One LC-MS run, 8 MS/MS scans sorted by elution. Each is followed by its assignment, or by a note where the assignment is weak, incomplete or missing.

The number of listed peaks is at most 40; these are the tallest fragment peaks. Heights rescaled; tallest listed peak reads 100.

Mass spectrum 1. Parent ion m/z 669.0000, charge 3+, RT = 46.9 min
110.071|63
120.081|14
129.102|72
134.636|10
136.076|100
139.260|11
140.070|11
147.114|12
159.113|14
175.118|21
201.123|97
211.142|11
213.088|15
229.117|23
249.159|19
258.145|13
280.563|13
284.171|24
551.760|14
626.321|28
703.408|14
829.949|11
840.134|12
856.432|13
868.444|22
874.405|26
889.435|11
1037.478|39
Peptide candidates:
  DLINRM(ox)DYVEINIDHK as its M+1 isotope - good
Formula: C86H138N24O29S | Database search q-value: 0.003 | Protein's organism: Homo sapiens
Annotation:
immonium H	110.071
y1-H2O	129.102
immonium Y	136.076
y1	147.114
a2	201.123
b2	229.117
y2	284.171
y5	626.321
y7	868.444
b7	874.405
b8	1037.478

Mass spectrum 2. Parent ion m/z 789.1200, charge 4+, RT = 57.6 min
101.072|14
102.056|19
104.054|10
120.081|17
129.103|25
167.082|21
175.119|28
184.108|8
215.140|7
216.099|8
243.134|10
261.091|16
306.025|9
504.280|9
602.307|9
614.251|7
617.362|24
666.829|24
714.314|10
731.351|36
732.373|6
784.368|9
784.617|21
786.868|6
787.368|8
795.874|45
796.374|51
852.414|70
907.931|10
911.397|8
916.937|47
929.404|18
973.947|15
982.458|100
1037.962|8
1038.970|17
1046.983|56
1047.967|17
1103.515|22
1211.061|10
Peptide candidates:
  Q(deam)MEDKVSQLEMELEEERNNSDLLSER as its M+1 isotope - good
Formula: C127H210N36O53S2 | Protein's organism: Homo sapiens
Annotation:
immonium Q	101.072
a1	102.056
immonium M	104.054
y1	175.119
int(LE-CO)	215.140
int(SQ)	216.099
int(LE)	243.134
b2	261.091
y4	504.280
y10²⁺	602.307
y5	617.362
y11²⁺	666.829
b6-H2O	714.314
y12²⁺	731.351
precursor-H2O⁴⁺	784.368
precursor-NH3⁴⁺	784.617
y13-H2O²⁺	786.868
y13-NH3²⁺	787.368
y13²⁺	795.874
y13²⁺ 13C	796.374
y14²⁺	852.414
y15-H2O²⁺	907.931
y15²⁺	916.937
b8-H2O	929.404
y16-NH3²⁺	973.947
y16²⁺	982.458
y17-H2O²⁺	1037.962
y17²⁺	1046.983
y18²⁺	1103.515
y20²⁺	1211.061

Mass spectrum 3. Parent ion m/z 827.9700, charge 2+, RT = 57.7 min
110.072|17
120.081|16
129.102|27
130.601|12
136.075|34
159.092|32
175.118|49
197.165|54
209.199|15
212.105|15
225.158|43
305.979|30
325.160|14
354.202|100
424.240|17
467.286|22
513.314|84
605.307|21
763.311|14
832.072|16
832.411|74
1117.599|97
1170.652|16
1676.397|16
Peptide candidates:
  (+26)-VVEIAPAAHLDPQLR - speculative
Annotation:
immonium H	110.072
y1	175.118
a2	197.165
b2	225.158
b3	354.202
b4	467.286
y4	513.314
int(PAAHLD)	605.307
y10	1117.599
y11-H2O	1170.652

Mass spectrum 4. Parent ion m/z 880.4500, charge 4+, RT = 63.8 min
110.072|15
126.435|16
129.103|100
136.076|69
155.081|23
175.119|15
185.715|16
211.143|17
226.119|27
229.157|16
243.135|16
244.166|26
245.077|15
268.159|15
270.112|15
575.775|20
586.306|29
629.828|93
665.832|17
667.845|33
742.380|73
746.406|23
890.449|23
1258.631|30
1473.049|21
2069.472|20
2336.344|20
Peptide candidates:
  YPEYDGRGVLIAVLDTGVDPGAPGMQVTTDGKPK as its M+2 isotope - tentative
Annotation:
y1-H2O	129.103
immonium Y	136.076
int(PG)	155.081
int(PGA)	226.119
y2	244.166
b10²⁺	575.775
y12²⁺	629.828
b12²⁺	667.845
y15²⁺	742.380
y7	746.406
y12	1258.631

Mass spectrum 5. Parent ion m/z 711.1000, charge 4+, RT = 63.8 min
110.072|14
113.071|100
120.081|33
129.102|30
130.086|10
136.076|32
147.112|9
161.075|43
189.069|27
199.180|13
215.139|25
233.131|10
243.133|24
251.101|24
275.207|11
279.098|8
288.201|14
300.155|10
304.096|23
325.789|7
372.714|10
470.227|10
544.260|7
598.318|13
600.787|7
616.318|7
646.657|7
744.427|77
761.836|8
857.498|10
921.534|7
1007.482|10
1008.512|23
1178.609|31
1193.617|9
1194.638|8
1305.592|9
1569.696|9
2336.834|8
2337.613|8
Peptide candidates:
  GMDYLFSQHDLSFLDDVIPEKDKK as its M+1 isotope - good
  GMDYLFSQ(deam)HDLSFLDDVIPEKDKK - speculative
The 1 Da shift has two readings: isotope or deamidation.
Formula: C128H194N30O41S | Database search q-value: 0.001 | Protein's organism: Homo sapiens
Annotation (first sequence):
immonium H	110.072
immonium F	120.081
y1-H2O	129.102
y1-NH3	130.086
immonium Y	136.076
y1	147.112
a2	161.075
b2	189.069
int(DY-CO)	251.101
y2	275.207
int(DY)	279.098
b3	304.096
y6²⁺	372.714
int(PEKD)	470.227
int(PEKDK)	598.318
y6	744.427
y7	857.498
y20-H2O²⁺	1178.609

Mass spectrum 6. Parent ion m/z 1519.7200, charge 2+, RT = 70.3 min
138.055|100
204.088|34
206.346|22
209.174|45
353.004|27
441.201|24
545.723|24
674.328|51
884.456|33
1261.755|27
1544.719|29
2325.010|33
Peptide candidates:
  TSNTDGIDSFLDKVDEVSTEPIPESWR as its M+1 isotope - tentative
  TSN(deam)TDGIDSFLDKVDEVSTEPIPESWR - speculative
The 1 Da shift has two readings: isotope or deamidation.
Annotation (first sequence):
y5	674.328
y7	884.456
y13	1544.719

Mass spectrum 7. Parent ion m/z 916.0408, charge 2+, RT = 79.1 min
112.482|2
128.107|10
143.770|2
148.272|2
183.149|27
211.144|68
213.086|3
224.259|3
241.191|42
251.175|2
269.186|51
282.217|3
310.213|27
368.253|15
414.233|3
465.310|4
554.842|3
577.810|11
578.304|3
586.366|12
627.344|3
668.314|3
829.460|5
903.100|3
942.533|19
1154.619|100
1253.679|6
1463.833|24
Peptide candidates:
  (ac)-LLVPLVPDLQDVAQLR - fair
Annotation:
a1	128.107
int(PL-CO)	183.149
int(PL)	211.144
int(PD)	213.086
a2	241.191
b2-H2O	251.175
b2	269.186
int(LVP)	310.213
b3	368.253
b4	465.310
y10²⁺	577.810
y5	586.366
y11²⁺	627.344
y7	829.460
y8	942.533
y10	1154.619
y11	1253.679
y13	1463.833

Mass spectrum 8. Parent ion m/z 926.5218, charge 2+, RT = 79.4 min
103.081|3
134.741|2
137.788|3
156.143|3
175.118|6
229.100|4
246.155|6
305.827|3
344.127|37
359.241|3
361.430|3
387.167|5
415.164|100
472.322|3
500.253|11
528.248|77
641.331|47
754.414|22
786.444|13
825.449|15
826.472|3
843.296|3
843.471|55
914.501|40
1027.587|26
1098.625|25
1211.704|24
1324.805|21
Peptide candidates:
  (+26)-MADAIILAIAGGQELLAR - good
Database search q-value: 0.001 | Protein's organism: Homo sapiens
Annotation:
y1	175.118
b2	229.100
y2	246.155
b3	344.127
y3	359.241
a4	387.167
b4	415.164
y4	472.322
a5	500.253
b5	528.248
b6	641.331
b7	754.414
y7	786.444
b8	825.449
y8	843.471
y9	914.501
y10	1027.587
y11	1098.625
y12	1211.704

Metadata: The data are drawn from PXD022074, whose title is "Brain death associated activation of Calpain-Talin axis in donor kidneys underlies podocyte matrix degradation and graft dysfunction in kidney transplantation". Sampled organism(s): Homo sapiens. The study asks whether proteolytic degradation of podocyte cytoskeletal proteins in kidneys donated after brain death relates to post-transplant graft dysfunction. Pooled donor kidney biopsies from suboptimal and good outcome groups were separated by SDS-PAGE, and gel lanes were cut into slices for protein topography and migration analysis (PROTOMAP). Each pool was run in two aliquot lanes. Conditions of this sample: run type: fraction series; material: kidney cortex biopsy, pooled; fraction: gel slice 06. Protease: trypsin. The instrument was Q Exactive HF.